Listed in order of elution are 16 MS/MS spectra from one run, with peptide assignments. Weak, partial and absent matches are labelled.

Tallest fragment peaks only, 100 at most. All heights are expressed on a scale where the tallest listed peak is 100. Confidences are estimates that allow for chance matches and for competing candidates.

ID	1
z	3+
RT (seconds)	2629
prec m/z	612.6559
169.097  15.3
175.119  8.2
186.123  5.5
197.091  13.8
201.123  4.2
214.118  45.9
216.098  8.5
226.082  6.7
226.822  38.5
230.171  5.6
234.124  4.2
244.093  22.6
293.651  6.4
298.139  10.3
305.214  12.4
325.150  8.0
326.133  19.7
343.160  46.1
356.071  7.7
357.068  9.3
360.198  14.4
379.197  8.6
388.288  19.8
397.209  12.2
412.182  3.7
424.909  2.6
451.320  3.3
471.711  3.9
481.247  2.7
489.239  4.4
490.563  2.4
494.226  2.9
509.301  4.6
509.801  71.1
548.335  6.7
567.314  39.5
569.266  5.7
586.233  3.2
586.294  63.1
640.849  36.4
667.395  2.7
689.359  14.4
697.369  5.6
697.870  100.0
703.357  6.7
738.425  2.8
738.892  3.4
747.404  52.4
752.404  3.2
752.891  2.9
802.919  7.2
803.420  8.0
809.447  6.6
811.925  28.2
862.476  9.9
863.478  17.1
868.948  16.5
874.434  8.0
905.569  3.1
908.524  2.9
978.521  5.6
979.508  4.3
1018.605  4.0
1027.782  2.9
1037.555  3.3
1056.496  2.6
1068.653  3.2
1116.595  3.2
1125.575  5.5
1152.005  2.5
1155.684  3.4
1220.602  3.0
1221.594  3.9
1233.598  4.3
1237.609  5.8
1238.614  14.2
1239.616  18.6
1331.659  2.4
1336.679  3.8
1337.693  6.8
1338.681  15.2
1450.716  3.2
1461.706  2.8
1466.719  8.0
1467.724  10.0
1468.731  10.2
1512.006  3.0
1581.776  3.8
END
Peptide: VNEVNFDK[TMTpro]PENAR 99%
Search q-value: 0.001
Assignments: 697.870: y9++, 509.801: y6++, 586.294: y5, 747.404: y10++, 343.160: b3, 214.118: b2, 567.314: y7++, 640.849: y8++, 811.925: y11++, 244.093: int(NE), 326.133: b3-NH3, 868.948: y12++, 360.198: y3, 689.359: y9-NH3++, 197.091: b2-NH3, 305.214: whole tag, 216.098: int(NE-CO), 175.119: y1, 803.420: y11-NH3++, 325.150: b3-H2O, 802.919: y11-H2O++, 548.335: int(DK[TMTpro]), 226.082: int(NE-H2O), 809.447: int(NFDK[TMTpro]), 293.651: y5++, 569.266: y5-NH3, 186.123: a2, 489.239: y4, 1018.605: y6, 412.182: int(PENA), 738.892: b10++, 1116.595: y7-NH3

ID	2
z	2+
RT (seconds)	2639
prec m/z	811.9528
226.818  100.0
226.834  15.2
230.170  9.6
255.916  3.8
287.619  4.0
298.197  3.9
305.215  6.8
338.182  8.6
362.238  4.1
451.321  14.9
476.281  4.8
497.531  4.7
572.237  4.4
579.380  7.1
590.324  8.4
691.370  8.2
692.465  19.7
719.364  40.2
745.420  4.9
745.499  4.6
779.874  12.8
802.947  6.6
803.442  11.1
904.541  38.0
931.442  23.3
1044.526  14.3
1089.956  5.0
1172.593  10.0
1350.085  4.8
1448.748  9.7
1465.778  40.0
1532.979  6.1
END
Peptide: [TMTpro]-GNNQ[Deamidated]PDIQK[TMTpro] 98%
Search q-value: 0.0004
Assignments: 719.364: b4, 904.541: y5, 931.442: b6, 692.465: y3, 451.321: y1, 1044.526: b7, 803.442: precursor-NH3++, 1172.593: b8, 590.324: b3, 691.370: a4, 579.380: y2, 305.215: whole tag, 802.947: precursor-H2O++, 476.281: b2, 362.238: b1

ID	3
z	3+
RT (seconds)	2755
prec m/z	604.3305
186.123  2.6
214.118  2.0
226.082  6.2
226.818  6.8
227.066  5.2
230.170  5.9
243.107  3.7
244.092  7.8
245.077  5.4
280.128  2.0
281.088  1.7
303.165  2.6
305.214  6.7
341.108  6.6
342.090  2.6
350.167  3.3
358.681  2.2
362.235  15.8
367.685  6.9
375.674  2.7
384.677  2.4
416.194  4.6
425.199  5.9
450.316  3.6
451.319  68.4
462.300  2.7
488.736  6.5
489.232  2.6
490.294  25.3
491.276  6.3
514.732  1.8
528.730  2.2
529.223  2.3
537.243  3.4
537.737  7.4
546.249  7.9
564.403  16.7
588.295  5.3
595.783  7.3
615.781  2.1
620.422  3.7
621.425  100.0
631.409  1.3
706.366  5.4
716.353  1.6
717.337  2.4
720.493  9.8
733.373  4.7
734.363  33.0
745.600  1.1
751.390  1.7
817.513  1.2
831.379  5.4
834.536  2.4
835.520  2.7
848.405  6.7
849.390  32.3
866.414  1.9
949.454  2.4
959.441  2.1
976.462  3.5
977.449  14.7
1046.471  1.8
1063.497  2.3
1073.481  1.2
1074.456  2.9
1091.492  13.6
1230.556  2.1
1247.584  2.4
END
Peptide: [TMTpro]-GQN[Deamidated]EDQNVGIK[TMTpro] 70%; alternatively [TMTpro]-GQ[Deamidated]NEDQNVGIK[TMTpro] 25%
Too few site-determining ions to place the modification firmly.
Assignments for the leading candidate: 621.425: y3, 451.319: y1, 734.363: b4, 849.390: b5, 490.294: b2, 564.403: y2, 362.235: b1, 977.449: b6, 1091.492: b7, 720.493: y4, 244.092: int(QN[Deamidated]), 305.214: whole tag, 706.366: a4, 245.077: int(N[Deamidated]E), 831.379: b5-H2O, 588.295: b3-NH3, 227.066: int(N[Deamidated]E-H2O), 243.107: int(QN), 1074.456: b7-NH3, 462.300: a2, 186.123: int(NV-CO), 834.536: y5, 1247.584: b9, 717.337: b4-NH3, 949.454: a6, 1063.497: a7, 959.441: b6-H2O, 1230.556: b9-NH3, 214.118: int(NV), 716.353: b4-H2O, 817.513: y5-NH3, 1073.481: b7-H2O

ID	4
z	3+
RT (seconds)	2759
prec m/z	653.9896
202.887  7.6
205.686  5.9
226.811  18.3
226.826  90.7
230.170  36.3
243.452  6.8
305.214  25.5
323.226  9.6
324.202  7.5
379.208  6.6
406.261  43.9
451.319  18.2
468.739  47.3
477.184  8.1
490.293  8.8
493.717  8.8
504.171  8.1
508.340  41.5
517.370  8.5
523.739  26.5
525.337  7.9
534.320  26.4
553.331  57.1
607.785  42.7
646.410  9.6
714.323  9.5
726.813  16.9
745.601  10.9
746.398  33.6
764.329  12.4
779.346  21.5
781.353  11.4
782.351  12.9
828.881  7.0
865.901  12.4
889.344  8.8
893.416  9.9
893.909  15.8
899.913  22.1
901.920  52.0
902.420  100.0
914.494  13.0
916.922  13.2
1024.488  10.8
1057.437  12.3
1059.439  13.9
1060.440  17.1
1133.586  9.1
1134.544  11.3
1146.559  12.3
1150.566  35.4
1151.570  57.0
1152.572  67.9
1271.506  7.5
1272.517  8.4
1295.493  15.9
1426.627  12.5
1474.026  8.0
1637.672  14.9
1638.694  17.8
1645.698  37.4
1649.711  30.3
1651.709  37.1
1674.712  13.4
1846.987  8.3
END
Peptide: [TMTpro]-TQPDYDYQDGK[TMTpro], carrying a sodium ion in place of a proton (+21.982 Da) at an undetermined site 90%
Assignments: 468.739: y5++, 406.261: b1, 607.785: y7++, 508.340: y2, 746.398: b4, 534.320: b2, 305.214: whole tag, 451.319: y1, 1426.627: y9, 1024.488: b6

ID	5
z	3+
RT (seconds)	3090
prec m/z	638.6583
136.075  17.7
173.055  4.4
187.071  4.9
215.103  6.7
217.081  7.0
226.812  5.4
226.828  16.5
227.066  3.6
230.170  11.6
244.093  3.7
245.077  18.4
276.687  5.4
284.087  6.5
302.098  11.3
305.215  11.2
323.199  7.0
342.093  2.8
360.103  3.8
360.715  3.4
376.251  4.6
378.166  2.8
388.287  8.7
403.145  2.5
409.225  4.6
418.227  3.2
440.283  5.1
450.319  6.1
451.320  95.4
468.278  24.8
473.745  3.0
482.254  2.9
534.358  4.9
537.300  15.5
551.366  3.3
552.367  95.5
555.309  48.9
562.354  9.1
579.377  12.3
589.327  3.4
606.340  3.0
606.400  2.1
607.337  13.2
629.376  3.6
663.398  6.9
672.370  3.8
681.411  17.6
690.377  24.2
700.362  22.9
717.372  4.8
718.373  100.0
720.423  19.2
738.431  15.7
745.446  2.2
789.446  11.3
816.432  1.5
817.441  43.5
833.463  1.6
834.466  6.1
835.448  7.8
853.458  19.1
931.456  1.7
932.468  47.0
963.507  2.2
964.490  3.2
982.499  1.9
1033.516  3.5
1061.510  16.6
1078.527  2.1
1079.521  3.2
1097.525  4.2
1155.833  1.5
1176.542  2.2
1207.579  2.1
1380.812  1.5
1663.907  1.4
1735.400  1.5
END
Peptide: [TMTpro]-YSYVDEN[Deamidated]GETK[TMTpro] 99%
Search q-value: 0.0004
Assignments: 718.373: b3, 552.367: y2, 451.320: y1, 555.309: b2, 932.468: b5, 817.441: b4, 468.278: b1, 690.377: a3, 700.362: b3-H2O, 720.423: y4-H2O, 853.458: y5, 245.077: int(DE), 136.075: imm Y, 681.411: y3, 1061.510: b6, 738.431: y4, 537.300: b2-H2O, 789.446: a4, 302.098: int(EN[Deamidated]G), 305.215: whole tag, 835.448: y5-H2O, 217.081: int(DE-CO), 663.398: y3-H2O, 215.103: int(VD), 284.087: int(EN[Deamidated]G-H2O), 276.687: y2++, 440.283: a1, 534.358: y2-H2O, 187.071: int(GE), 173.055: int(N[Deamidated]G), 1097.525: y7, 360.103: int(DEN[Deamidated]), 227.066: int(DE-H2O), 1033.516: a6, 360.715: y4-H2O++, 418.227: y5-H2O++, 1079.521: y7-H2O, 964.490: y6-H2O, 342.093: int(DEN[Deamidated]-H2O), 378.166: int(YVD), 403.145: int(N[Deamidated]GET), 1176.542: b7, 982.499: y6

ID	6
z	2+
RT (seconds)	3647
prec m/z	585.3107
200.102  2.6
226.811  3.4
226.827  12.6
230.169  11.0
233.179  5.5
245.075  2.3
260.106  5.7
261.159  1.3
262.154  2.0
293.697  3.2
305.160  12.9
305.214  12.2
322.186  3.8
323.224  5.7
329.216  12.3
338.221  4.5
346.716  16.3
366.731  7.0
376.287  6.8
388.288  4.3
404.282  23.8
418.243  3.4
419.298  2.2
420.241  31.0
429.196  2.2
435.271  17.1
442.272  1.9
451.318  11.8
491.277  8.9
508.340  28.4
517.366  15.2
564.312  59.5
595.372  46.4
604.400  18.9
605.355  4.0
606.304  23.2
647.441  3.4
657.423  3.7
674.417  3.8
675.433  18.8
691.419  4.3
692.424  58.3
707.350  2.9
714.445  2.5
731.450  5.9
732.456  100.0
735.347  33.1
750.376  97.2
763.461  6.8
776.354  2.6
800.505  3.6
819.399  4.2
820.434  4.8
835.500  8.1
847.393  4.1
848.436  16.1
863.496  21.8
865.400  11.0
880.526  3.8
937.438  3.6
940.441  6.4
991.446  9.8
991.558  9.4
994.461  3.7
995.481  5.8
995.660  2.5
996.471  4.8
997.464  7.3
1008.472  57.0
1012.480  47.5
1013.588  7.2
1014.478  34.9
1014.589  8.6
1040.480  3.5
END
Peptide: [TMTpro]-N[Deamidated]ADELFR 99%
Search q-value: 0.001
Assignments: 750.376: y6, 564.312: y4, 735.347: b4, 420.241: b1, 606.304: b3, 435.271: y3, 848.436: b5, 305.160: y2-NH3, 305.214: whole tag, 491.277: b2, 820.434: a5, 322.186: y2, 418.243: y3-NH3, 707.350: a4, 429.196: int(ADEL)

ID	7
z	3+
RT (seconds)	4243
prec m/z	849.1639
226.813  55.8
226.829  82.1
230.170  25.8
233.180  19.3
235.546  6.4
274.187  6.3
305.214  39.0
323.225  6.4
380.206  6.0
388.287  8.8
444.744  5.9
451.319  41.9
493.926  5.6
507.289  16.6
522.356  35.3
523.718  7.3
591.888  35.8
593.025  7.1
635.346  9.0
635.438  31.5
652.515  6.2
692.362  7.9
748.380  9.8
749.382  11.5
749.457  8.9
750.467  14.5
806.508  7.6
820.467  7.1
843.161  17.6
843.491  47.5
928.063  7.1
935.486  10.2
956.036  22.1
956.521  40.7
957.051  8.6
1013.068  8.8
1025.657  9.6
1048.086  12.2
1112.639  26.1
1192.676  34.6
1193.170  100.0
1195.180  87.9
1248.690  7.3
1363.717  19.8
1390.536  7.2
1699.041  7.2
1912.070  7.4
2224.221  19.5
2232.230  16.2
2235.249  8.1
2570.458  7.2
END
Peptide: [TMTpro]-W[Oxidation]QGGVSLSLDK[TMTpro]DIAK[TMTpro] 90%
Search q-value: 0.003
Assignments: 843.491: precursor-NH3+++, 451.319: y1, 305.214: whole tag, 591.888: y5++, 522.356: y2, 635.438: y3, 956.036: b12++, 1363.717: b10, 843.161: precursor-H2O+++, 507.289: b1, 750.467: y4, 1048.086: b14++, 749.382: b4, 935.486: b6, 635.346: b2, 749.457: y8++, 692.362: b3, 1248.690: b9

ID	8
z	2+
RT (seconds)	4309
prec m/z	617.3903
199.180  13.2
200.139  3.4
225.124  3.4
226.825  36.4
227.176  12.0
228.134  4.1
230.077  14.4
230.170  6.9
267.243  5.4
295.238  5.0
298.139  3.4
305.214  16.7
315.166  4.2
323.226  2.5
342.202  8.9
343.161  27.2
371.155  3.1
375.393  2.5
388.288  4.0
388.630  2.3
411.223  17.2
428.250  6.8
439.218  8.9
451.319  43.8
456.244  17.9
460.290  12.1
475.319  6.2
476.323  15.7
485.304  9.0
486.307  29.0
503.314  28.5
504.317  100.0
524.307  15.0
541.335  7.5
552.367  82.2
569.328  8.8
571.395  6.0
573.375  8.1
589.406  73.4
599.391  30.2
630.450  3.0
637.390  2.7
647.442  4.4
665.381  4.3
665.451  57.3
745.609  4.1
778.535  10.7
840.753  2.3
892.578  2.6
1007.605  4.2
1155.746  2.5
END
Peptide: LLDNLLTK[TMTpro] 99%
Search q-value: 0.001
Assignments: 552.367: y2, 665.451: y3, 451.319: y1, 343.161: int(LDN), 456.244: b4, 305.214: whole tag, 199.180: a2, 227.176: b2, 778.535: y4, 439.218: b4-NH3, 342.202: b3, 569.328: b5, 541.335: a5, 428.250: a4, 647.442: y3-H2O, 665.381: b6-NH3, 1007.605: y6, 892.578: y5

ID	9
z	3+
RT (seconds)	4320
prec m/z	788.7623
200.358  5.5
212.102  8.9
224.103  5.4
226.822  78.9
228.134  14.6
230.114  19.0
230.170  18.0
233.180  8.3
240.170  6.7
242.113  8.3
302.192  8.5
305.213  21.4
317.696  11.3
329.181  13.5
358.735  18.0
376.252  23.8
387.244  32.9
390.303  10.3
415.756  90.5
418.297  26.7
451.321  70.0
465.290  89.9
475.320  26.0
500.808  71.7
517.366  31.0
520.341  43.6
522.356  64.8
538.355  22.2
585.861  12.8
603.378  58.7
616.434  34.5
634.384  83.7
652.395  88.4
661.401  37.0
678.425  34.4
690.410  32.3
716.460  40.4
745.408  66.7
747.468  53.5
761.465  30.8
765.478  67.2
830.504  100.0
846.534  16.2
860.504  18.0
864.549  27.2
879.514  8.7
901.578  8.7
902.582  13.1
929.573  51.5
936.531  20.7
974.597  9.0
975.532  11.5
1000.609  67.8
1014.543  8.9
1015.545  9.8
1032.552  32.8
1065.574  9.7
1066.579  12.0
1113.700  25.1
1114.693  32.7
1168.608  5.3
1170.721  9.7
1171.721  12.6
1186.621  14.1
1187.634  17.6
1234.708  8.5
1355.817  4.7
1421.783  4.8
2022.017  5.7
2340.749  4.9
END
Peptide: [TMTpro]-IVVEDN[Deamidated]GPGIEGEDLAK[TMTpro] 99%
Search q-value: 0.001
Assignments: 451.321: y1, 522.356: y2, 616.434: b3, 1032.552: b7, 517.366: b2, 418.297: b1, 305.213: whole tag, 936.531: y6, 860.504: b5, 1187.634: b9 isotope, 1186.621: b9, 1066.579: y7 isotope, 975.532: b6, 390.303: a1, 1015.545: b7-H2O isotope, 1065.574: y7, 1014.543: b7-H2O, 879.514: y5, 1168.608: b9-H2O

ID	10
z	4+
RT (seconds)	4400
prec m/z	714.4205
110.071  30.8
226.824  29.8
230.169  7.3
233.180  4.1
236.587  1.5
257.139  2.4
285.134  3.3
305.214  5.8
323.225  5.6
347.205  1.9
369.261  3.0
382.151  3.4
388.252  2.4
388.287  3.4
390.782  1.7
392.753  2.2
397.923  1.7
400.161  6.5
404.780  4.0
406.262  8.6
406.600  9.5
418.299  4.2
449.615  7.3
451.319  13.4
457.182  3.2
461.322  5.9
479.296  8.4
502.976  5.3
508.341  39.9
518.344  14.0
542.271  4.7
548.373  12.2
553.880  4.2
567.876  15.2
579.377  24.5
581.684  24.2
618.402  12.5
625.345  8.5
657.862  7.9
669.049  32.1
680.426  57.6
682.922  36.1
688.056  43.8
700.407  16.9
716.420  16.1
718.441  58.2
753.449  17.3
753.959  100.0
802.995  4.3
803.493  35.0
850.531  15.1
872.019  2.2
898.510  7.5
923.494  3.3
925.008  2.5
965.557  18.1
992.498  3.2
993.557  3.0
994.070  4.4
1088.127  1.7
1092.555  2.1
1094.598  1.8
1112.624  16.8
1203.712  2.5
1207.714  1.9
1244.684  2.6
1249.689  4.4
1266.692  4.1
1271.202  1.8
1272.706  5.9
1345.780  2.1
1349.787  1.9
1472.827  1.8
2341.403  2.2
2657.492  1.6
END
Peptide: [TMTpro]-K[TMTpro]ALNVTEAAVHFDGITAGK[TMTpro] 99%
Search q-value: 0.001
Assignments: 753.959: b9++, 718.441: b8++, 680.426: y4, 688.056: b14+++, 508.341: y2, 682.922: b7++, 803.493: b10++, 669.049: b13+++, 110.071: imm H, 579.377: y3, 581.684: b11+++, 965.557: y7, 1112.624: y8, 567.876: b5++, 850.531: y6, 518.344: b4++, 451.319: y1, 618.402: b6++, 625.345: y9++, 400.161: int(HFD), 461.322: b3++, 305.214: whole tag, 1249.689: y9, 994.070: b13-H2O++, 404.780: b2++, 285.134: int(HF), 457.182: int(HFDG), 369.261: b1++, 388.252: y5-H2O++, 257.139: int(HF-CO), 872.019: b11++, 1472.827: y12-H2O, 1088.127: b15++

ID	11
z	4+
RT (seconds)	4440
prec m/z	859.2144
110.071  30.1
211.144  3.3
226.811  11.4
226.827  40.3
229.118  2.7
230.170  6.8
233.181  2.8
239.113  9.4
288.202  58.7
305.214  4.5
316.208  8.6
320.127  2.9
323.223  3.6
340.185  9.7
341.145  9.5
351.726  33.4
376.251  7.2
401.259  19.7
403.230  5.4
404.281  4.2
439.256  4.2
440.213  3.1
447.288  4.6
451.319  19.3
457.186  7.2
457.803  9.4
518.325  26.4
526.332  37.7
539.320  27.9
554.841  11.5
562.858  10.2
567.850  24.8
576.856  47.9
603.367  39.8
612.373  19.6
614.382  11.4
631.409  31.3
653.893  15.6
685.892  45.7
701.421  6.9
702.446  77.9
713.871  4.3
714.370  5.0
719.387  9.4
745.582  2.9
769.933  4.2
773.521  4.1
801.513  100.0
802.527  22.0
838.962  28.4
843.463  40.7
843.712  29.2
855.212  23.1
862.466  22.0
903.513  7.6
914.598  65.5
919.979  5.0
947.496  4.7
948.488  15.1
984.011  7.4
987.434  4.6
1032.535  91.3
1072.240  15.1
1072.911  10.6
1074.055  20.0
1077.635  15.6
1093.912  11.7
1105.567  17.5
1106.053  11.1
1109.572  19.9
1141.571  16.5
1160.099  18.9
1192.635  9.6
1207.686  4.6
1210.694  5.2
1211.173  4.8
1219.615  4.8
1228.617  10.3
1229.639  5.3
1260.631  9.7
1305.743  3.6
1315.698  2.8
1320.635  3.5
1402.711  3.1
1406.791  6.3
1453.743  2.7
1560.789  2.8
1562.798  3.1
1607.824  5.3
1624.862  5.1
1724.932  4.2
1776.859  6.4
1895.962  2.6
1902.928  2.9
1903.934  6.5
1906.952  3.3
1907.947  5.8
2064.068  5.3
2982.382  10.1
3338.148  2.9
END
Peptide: [TMTpro]-AAAIAVIHTAM[Oxidation]PAGDVW[Dioxidation]TIDQNK[TMTpro]DLR 90%
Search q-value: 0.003
Assignments: 801.513: b6, 1032.535: y15++, 702.446: b5, 914.598: b7, 288.202: y2, 576.856: b9++, 685.892: b11++, 603.367: b10-H2O++, 526.332: b8++, 631.409: b4, 110.071: imm H, 539.320: y6++, 518.325: b3, 567.850: b9-H2O++, 862.466: y11++, 1074.055: y16-CH4SO++, 1109.572: y17-CH4SO++, 612.373: b10++, 1141.571: y17++, 1077.635: y6, 948.488: y13++, 1106.053: y16++, 1260.631: y19++, 341.145: int(PAGD), 239.113: int(HT), 984.011: y14++, 457.186: int(HTAM[Oxidation]), 376.251: b1, 1406.791: y9, 403.230: y3, 2064.068: y15, 1607.824: y10-NH3, 1624.862: y10, 919.979: y12++, 447.288: b2, 305.214: whole tag, 769.933: b13++, 773.521: a6, 1305.743: y8, 440.213: int(PAGDV), 320.127: int(TAM[Oxidation]), 229.118: int(ID), 1895.962: y13

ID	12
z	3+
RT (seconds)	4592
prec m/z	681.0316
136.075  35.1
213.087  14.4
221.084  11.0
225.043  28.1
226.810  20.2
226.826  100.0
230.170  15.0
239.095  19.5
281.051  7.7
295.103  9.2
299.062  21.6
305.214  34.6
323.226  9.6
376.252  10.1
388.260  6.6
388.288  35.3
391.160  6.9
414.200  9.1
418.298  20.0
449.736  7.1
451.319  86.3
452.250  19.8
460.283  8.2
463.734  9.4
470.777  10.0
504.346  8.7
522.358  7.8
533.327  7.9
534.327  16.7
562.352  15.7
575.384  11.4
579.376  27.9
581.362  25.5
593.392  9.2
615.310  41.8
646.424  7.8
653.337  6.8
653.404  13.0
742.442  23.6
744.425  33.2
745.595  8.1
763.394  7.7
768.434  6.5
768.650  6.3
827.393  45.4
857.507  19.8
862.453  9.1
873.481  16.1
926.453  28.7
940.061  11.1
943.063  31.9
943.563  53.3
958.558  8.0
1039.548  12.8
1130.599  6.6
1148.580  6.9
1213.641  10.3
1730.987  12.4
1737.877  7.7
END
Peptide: [TMTpro]-M[Oxidation]YPDVLQMYQK[TMTpro] selected as M+1 99%
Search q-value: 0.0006
Assignments: 451.319: y1, 827.393: b4, 615.310: b2, 136.075: imm Y, 305.214: whole tag, 926.453: b5, 579.376: y2, 742.442: y3, 452.250: b1, 873.481: y4, 562.352: y2-NH3, 1039.548: b6, 763.394: b4-CH4SO

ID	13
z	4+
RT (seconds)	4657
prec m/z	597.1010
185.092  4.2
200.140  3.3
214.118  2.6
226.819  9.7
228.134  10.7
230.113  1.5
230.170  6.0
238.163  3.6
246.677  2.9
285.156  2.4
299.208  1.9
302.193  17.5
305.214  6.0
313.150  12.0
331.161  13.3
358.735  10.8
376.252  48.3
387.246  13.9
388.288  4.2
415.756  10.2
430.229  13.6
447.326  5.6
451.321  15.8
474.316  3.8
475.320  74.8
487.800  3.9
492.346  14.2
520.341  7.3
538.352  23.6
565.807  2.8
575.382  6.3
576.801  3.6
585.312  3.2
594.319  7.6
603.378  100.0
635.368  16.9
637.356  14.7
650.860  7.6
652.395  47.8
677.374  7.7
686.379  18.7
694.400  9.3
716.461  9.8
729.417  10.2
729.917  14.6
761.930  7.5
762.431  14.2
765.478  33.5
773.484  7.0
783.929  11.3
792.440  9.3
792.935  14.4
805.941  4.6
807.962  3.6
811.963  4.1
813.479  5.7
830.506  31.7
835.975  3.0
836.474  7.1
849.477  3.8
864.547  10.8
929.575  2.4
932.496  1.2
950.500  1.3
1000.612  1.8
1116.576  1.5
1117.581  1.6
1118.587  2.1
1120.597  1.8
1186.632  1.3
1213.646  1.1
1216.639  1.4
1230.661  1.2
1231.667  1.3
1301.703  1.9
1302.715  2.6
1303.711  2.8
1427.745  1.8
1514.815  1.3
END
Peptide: no confident match

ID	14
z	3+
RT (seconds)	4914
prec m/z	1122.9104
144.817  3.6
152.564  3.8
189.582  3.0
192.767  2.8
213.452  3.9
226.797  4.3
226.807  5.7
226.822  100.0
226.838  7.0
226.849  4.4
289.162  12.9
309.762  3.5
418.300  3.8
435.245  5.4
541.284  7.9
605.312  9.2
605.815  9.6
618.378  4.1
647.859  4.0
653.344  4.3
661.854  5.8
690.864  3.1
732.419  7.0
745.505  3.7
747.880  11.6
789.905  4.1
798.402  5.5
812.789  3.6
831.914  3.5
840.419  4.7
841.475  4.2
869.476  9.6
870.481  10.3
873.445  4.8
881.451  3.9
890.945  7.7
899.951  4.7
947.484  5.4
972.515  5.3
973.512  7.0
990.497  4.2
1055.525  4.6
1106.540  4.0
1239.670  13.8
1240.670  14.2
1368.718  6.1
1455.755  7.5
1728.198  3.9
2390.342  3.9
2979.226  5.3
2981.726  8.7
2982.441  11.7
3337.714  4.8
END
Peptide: [TMTpro]-IAENHPDQLGDTTTLSEPAVVQELVDNR selected as M+1 99%
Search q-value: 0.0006
Assignments: 1240.670: y11 isotope, 1239.670: y11, 289.162: y2, 747.880: b11++, 870.481: b5 isotope, 605.815: b8++ isotope, 869.476: b5, 605.312: b8++, 541.284: b7++, 890.945: b14-NH3++, 1455.755: y13, 973.512: y8 isotope, 732.419: b4, 1368.718: y12, 661.854: b9++, 798.402: b12++, 947.484: b15-NH3++, 435.245: b5++, 972.515: y8, 873.445: y7, 840.419: b13-NH3++, 1055.525: b17-NH3++, 653.344: b9-NH3++, 990.497: b16-H2O++, 618.378: b3, 418.300: b1

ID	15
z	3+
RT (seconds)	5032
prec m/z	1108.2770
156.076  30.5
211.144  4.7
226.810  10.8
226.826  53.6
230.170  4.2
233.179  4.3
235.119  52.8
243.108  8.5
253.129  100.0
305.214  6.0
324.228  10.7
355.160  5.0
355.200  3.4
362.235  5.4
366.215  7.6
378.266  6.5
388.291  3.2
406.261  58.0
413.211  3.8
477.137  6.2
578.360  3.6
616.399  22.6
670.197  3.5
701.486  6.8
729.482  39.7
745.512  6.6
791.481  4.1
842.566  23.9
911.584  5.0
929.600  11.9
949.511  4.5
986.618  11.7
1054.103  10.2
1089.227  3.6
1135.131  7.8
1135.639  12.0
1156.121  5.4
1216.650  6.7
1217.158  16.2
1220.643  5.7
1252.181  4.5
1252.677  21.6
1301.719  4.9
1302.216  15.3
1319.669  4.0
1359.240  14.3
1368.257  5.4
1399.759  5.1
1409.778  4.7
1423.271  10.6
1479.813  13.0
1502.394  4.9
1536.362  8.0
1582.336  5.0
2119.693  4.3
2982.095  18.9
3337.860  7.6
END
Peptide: [TMTpro]-TPLIISGPAESSTDK[TMTpro]YYAVNQIIPH 99%
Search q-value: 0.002
Assignments: 253.129: y2, 406.261: b1, 235.119: y2-H2O, 729.482: b4, 156.076: y1, 842.566: b5, 616.399: b3, 1135.639: b16++ isotope, 929.600: b6, 986.618: b7, 324.228: int(PLI), 243.108: int(NQ), 1135.131: b16++, 366.215: y3, 701.486: a4, 378.266: a1, 305.214: whole tag, 355.160: int(GPAE), 911.584: b6-H2O, 1301.719: b19++, 211.144: int(PL), 1252.181: b18++, 413.211: int(AVNQ), 355.200: int(ISGP)

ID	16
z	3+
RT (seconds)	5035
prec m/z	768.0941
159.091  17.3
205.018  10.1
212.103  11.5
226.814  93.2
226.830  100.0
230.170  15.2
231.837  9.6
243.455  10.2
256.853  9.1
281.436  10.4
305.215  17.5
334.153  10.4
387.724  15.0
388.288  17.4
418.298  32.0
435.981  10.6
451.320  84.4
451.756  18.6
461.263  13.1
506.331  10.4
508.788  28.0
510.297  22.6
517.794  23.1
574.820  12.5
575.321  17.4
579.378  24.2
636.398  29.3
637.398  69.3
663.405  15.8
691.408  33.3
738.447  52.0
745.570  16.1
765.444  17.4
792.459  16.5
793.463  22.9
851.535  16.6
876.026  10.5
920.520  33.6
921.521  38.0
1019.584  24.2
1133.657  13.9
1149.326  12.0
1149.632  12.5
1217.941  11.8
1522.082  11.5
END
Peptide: [TMTpro]-ISWTQVESGSAITWK[TMTpro] selected as M+1 99%
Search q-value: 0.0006
Assignments: 451.320: y1, 637.398: y2, 738.447: y3, 921.521: b5 isotope, 920.520: b5, 691.408: b3, 418.298: b1, 1019.584: b6, 793.463: b4 isotope, 305.215: whole tag, 159.091: imm W, 851.535: y4, 792.459: b4

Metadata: Proteins were proteolysed with trypsin. For these measurements the instrument was Orbitrap Fusion Lumos.